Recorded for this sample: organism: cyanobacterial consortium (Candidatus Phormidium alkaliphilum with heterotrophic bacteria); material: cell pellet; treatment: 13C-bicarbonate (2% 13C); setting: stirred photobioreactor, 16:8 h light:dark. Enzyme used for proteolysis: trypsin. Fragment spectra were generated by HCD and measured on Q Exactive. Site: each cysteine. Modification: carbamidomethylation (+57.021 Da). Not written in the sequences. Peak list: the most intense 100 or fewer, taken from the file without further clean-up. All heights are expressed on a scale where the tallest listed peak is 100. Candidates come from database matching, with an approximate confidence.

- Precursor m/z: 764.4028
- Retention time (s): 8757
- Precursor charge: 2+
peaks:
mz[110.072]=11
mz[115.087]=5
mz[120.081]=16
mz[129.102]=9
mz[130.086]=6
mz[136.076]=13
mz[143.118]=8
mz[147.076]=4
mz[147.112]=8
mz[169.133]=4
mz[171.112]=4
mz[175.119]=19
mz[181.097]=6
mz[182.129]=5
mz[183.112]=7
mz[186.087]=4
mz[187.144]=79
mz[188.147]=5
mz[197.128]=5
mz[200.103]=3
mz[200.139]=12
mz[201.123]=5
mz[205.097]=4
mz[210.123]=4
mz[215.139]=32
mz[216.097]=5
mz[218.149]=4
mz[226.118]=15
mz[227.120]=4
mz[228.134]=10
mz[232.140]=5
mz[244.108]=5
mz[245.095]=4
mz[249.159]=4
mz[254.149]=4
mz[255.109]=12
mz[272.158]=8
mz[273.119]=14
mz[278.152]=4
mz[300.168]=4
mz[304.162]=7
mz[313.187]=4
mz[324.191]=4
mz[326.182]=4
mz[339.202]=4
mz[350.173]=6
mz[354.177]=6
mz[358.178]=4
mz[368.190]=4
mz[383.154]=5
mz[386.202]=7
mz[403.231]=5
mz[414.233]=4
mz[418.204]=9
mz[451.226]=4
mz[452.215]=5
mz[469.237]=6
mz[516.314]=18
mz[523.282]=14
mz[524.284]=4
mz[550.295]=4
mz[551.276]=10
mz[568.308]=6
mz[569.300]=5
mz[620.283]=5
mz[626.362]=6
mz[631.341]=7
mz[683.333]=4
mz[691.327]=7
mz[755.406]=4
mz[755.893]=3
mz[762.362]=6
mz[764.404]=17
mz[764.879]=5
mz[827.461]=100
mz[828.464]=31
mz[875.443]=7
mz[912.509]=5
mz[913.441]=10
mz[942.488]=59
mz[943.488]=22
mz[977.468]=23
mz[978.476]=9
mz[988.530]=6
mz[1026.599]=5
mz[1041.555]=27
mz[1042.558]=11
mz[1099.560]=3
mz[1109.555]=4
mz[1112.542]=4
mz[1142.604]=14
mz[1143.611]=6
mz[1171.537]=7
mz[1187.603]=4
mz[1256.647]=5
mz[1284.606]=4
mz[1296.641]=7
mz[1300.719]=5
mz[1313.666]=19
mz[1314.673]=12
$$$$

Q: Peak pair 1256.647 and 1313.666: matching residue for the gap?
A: Gap of 57.019 observed, consistent with residue mass 57.021 for glycine (G).

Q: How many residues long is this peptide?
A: Peptide length = 14 residues.

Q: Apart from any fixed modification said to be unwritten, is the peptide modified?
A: No.

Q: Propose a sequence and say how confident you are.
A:
#1 TLGNTVDPVDLVER: very strong, 99%

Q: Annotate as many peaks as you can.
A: 143.12 (internal LG-CO), 171.11 (internal LG), 175.12 (y1), 183.11 (internal TV-H2O), 187.14 (a2), 188.15 (a2 isotope), 197.13 (b2-H2O), 201.12 (internal TV), 215.14 (b2), 216.10 (internal NT), 254.15 (b3-H2O), 255.11 (internal GNT-H2O), 272.16 (b3), 273.12 (internal GNT), 304.16 (y2), 368.19 (b4-H2O), 386.20 (b4), 403.23 (y3), 414.23 (y7++), 469.24 (b5-H2O), 516.31 (y4), 568.31 (b6-H2O), 631.34 (y5), 683.33 (b7-H2O), 755.41 (parent-H2O++), 755.89 (parent-NH3++), 764.40 (parent++), 827.46 (y7), 828.46 (y7 isotope), 942.49 (y8), 943.49 (y8 isotope), 1041.56 (y9), 1042.56 (y9 isotope), 1142.60 (y10), 1143.61 (y10 isotope), 1256.65 (y11), 1296.64 (y12-NH3), 1313.67 (y12), 1314.67 (y12 isotope)

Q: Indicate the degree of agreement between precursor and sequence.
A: With a calculated m/z of 764.4043, the error comes to -2.0 ppm.